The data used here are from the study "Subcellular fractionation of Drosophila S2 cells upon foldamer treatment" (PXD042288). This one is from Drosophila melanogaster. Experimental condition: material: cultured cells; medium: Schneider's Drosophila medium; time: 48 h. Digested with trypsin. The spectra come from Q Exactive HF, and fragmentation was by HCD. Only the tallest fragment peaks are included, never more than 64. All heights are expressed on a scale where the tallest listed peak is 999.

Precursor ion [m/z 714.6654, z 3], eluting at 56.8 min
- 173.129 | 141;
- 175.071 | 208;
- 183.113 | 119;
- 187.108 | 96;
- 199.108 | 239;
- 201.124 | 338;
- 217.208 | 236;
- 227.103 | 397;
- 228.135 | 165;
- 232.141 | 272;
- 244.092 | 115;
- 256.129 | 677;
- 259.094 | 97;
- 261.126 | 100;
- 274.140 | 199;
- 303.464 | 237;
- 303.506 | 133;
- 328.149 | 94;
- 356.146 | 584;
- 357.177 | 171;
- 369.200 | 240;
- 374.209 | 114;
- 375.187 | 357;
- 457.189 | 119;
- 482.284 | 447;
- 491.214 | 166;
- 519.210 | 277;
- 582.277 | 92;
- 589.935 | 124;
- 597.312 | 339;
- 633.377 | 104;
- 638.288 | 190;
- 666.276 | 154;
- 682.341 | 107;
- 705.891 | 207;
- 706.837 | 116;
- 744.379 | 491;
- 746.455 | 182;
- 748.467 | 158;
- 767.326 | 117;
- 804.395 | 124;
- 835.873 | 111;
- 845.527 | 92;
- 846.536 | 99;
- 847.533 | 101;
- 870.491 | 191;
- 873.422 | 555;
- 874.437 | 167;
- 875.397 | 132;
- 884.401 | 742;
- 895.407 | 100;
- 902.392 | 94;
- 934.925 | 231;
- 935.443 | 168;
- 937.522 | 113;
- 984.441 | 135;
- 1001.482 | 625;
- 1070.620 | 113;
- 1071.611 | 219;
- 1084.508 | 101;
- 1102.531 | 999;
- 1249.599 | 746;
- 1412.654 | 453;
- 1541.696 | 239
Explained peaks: 173.129 is int VT-CO, 175.071 is b2+, 183.113 is int VT-H2O, 187.108 is int SV, 199.108 is int TP, 201.124 is int VT, 227.103 is int PE, 232.141 is y2+, 256.129 is b3-H2O+, 259.094 is int EE, 274.140 is b3+, 328.149 is int TPE, 356.146 is int PEE, 357.177 is b4-H2O+, 369.200 is y3+, 375.187 is b4+, 482.284 is y4+, 519.210 is int PEEY, 597.312 is y5+, 666.276 is int PEEYF, 706.837 is y11++, 744.379 is y6+, 767.326 is int PEEYFT, 835.873 is y13++, 873.422 is y7+, 875.397 is y14-H2O++, 884.401 is y14++, 934.925 is y15++, 984.441 is b17++, 1001.482 is y8+, 1084.508 is y9-H2O+, 1102.531 is y9+, 1249.599 is y10+, 1412.654 is y11+, 1541.696 is y12+
Candidates: {"SSVTPEEYFTQEFDLHGR": 0.99}
Modifications: none
Calculated monoisotopic mass: 2140.9702 Da
Mass error: +2.0 ppm
Matched intensity: 73%
Backbone bonds with an ion: 16 of 17
Precursor neutral mass: 2140.974 Da
Order taken from the database: none